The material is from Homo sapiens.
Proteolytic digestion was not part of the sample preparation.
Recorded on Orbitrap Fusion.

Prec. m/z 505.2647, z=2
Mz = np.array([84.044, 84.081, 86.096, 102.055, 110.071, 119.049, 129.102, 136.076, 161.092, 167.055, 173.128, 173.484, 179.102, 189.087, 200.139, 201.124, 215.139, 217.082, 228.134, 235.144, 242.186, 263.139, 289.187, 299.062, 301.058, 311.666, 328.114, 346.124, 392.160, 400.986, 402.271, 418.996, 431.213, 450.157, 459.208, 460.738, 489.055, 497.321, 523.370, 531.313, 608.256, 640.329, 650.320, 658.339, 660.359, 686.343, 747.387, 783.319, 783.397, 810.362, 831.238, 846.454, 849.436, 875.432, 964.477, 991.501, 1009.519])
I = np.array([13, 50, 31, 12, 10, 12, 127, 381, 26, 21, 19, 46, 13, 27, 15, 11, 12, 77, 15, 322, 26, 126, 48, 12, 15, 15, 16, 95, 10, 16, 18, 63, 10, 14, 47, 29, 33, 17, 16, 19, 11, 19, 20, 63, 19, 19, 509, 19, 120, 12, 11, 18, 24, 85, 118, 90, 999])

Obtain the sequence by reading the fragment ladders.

The precursor is at m/z 505.2647, its charge is 2+, and its neutral mass is 1008.515 Da.

y-ion ladder, read starting at the C-terminus, from H2O plus a proton (19.018):
y2 161.092: +142.074 = a gap consistent with A + A
y3 289.187: +128.095 = K
y4 402.271: +113.084 = L/I
y5 531.313: +129.042 = E
y6 660.359: +129.046 = E
y7 747.387: +87.028 = S
y8 846.454: +99.067 = V
From the last y ion up to MH+: 163.07 = Y

In the b series, reading runs from the N-terminus and begins at a proton (1.007):
b2 263.139: +262.132 = a gap consistent with V + Y
b(n) 608.256: +345.117 = a gap (residues unknown)
b(n) 849.436: +241.180 = a gap consistent with K + L/I
Spacing between the final b ion and MH+ minus water: 142.08 = a gap consistent with A + A

What the steps support is YVSEELK[142.074 Da]; they leave the rest open. Read L as L or I.

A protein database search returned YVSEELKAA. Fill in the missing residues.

142.074: AA, 142.074 by calculation
Total: 1008.513 Da calculated, 1008.515 Da from the precursor.

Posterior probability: 0.99
What each peak is:
ion	m/z
y2	161.09
y3	289.19
y4	402.27
y5	531.31
y6	660.36
y7	747.39
y8	846.45
b2	263.14
b5	608.26
b7	849.44
b8++	460.74
a2	235.14
precursor	1009.52
int(SEE-H2O)	328.11
int(SEE)	346.12
int(SEEL)	459.21
imm. E-H2O	84.04
imm. K-NH3	84.08
imm. L/I	86.10
imm. E	102.06
imm. Y	136.08